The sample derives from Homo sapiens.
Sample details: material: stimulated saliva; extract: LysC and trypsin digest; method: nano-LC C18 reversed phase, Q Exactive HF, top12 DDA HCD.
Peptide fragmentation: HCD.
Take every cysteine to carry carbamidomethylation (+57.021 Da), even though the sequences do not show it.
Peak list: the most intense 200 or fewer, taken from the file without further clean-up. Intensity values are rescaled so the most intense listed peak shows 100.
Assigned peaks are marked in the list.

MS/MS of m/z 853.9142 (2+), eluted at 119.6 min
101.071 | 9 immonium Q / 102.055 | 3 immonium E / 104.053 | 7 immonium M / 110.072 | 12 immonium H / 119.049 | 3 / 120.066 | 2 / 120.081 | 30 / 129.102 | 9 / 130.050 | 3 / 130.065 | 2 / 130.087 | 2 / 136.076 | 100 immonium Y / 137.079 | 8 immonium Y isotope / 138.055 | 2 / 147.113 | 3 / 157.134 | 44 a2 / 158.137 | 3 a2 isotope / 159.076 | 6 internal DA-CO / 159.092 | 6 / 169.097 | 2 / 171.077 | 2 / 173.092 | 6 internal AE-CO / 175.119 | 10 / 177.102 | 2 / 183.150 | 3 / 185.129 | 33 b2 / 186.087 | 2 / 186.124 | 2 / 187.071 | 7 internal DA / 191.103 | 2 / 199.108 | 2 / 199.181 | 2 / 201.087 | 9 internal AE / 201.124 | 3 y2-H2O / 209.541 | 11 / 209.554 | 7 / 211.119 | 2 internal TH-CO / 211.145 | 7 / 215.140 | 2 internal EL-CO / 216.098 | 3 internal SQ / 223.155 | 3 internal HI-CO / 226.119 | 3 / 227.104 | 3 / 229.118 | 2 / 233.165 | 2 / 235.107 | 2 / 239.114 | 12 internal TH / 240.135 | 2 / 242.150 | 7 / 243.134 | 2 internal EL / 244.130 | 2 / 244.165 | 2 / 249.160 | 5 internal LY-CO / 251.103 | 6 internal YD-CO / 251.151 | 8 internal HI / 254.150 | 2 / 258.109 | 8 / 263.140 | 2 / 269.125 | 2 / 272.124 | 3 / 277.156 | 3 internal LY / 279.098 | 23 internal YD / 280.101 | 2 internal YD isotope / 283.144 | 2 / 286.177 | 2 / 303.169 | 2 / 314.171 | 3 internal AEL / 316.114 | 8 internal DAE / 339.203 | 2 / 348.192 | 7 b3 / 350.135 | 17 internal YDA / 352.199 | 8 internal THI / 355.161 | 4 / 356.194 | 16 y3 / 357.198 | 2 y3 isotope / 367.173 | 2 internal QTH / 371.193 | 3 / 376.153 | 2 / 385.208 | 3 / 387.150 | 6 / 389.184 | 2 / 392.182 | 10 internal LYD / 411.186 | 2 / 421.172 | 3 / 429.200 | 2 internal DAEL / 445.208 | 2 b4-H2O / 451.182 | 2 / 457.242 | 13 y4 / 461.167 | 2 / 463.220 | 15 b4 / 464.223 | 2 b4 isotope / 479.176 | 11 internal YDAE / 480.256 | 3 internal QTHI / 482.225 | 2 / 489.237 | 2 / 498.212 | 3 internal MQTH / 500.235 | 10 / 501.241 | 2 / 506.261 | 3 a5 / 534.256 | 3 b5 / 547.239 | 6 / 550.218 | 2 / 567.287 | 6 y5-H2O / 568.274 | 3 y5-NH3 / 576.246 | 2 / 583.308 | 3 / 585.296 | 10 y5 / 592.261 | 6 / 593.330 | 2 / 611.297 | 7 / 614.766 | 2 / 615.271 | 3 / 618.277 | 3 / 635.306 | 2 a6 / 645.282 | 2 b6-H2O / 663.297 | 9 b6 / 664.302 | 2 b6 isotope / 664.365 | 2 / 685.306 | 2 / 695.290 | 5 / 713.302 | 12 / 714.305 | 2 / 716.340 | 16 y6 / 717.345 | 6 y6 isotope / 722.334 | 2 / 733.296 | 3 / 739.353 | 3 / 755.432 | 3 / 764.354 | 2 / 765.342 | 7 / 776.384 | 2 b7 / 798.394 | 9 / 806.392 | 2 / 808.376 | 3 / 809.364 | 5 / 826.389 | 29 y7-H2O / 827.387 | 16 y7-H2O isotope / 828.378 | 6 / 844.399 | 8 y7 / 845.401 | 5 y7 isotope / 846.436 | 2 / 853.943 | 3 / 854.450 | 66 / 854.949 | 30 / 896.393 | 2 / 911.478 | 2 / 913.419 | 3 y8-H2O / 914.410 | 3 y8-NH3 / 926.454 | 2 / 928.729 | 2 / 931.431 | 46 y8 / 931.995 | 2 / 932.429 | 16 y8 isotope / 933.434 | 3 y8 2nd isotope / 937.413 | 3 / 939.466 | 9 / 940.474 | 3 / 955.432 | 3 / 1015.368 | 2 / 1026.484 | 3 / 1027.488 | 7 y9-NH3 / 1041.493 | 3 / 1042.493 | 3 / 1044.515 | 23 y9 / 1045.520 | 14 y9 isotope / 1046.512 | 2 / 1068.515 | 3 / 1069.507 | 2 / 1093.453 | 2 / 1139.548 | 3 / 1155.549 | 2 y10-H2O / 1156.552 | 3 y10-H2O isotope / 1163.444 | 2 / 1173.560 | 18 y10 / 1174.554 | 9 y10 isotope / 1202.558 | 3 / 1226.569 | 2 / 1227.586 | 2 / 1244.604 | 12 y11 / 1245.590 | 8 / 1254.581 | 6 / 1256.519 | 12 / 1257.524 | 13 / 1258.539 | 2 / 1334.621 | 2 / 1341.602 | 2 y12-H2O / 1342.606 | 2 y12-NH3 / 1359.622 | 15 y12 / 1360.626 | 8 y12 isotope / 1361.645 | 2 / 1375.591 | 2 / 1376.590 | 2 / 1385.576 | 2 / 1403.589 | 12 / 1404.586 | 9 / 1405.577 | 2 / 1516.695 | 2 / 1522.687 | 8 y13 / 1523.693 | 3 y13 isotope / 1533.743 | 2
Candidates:
1. ALYDAELSQMQTHIS - very likely, 90%
Modifications: none
Molecular formula: C73H115N19O26S
Monoisotopic mass: 1705.7981 Da
Error: +9.2 ppm
Bond coverage: 11 of 14
Measured neutral mass: 1705.814 Da